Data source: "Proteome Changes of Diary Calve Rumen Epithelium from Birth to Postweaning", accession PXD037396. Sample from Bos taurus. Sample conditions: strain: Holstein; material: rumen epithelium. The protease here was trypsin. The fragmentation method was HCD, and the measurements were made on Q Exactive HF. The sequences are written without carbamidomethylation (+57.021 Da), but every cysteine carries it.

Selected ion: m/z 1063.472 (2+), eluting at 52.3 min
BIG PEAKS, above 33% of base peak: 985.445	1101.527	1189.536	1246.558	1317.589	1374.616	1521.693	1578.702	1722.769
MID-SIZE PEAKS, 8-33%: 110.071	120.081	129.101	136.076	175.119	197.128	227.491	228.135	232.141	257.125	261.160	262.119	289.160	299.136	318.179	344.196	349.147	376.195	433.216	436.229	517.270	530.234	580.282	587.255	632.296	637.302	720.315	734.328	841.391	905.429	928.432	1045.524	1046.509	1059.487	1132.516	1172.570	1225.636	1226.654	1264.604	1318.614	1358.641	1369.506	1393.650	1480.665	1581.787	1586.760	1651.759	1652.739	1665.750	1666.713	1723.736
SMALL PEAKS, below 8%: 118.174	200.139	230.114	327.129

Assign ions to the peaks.
175.119 -> y1, 232.141 -> y2, 289.160 -> y3, 436.229 -> y4, 580.282 -> y6, 637.302 -> y7, 841.391 -> y9, 928.432 -> y10, 985.445 -> y11, 1132.516 -> y12, 1189.536 -> y13, 1246.558 -> y14, 1317.589 -> y15, 1374.616 -> y16, 1521.693 -> y17, 1578.702 -> y18, 1665.750 -> y19, 1722.769 -> y20, 257.125 -> b4, 530.234 -> b7-H2O, 587.255 -> b8-H2O, 734.328 -> b9-H2O, 262.119 -> int(GGF), 349.147 -> int(GFGS), 120.081 -> F immonium

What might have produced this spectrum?
AAGGFGSGFGAGGFGSGFGGSFGGR (confidence 0.99)

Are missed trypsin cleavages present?
It has none.

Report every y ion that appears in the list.
y1, y2, y3, y4, y6, y7, y9, y10, y11, y12, y13, y14, y15, y16, y17, y18, y19 and y20.